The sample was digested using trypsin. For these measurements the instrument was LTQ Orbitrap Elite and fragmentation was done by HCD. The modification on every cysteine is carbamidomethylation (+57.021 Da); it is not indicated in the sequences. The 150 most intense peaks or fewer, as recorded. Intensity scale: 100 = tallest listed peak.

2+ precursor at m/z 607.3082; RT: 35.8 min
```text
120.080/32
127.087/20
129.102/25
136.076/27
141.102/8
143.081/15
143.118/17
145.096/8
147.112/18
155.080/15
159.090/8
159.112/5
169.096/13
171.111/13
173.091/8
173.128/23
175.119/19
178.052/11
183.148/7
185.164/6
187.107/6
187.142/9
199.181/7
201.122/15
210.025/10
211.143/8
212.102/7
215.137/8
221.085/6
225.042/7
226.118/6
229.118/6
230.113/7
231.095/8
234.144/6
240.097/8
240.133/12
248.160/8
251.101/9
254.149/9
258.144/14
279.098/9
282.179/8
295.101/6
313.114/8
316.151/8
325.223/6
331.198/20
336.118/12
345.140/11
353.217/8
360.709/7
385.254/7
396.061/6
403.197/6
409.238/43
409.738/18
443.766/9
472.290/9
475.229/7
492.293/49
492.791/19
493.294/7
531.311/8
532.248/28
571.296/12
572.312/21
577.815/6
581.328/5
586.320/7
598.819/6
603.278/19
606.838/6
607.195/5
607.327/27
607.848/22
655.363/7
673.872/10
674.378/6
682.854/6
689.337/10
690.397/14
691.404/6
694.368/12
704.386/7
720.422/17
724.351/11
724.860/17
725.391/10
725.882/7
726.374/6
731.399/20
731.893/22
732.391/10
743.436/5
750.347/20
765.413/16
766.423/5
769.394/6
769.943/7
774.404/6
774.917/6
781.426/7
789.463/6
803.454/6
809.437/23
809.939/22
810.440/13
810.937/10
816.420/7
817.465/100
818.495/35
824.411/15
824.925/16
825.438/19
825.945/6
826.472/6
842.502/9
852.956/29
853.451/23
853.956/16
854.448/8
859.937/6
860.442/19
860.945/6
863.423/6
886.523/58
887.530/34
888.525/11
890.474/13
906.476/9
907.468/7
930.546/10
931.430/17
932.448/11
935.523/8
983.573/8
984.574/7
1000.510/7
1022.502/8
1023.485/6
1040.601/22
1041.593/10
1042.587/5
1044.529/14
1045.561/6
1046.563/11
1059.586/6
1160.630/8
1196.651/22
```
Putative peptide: YDGLAYSLPSK 90%
Modified residues: none
Calculated monoisotopic mass: 1212.6027 Da
Intensity explained: 9%
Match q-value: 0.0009
Precursor neutral mass: 1212.602 Da
Peaks accounted for: 136.076 -> immonium Y, 129.102 -> y1-H2O, 331.198 -> y3, 147.112 -> y1, 765.413 -> y7, 694.368 -> y6, 336.118 -> b3, 279.098 -> b2, 251.101 -> a2, 935.523 -> y9, 531.311 -> y5, 234.144 -> y2
Apparently also in the isolation window: AASDIAMTELPPTHPIR, charge 3, m/z 607.32; its peaks: 143.081 -> b2, 175.119 -> y1, 230.113 -> b3, 345.140 -> b4, 385.254 -> y3, 817.465 -> y7, 930.546 -> y8, 1059.586 -> y9